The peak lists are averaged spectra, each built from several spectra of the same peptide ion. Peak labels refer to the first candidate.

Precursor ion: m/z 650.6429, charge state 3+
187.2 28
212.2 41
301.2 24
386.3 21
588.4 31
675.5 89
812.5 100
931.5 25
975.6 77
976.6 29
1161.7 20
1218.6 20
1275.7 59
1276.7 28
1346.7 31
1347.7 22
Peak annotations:
- b4, 386.3
- y6, 588.4
- y7, 675.5
- y8, 812.5
- y9, 975.6
- y9 iso1, 976.6
- y10, 1161.7
- y11, 1218.6
- y12 or b12, 1275.7
- y13, 1346.7
- y13 iso1, 1347.7
Assignment: ANAEAFAGGWYHSGDLGVK
Confidence in the match: 0.99
Runners-up: nothing close
Elemental formula: C88H124N24O27
Monoisotopic mass: 1948.9068 Da
Bond coverage: 8 of 18

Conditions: The sample was taken from Zea mays. MS/MS fragmentation: HCD. MS2 resolution: low (0.5 m/z tolerance).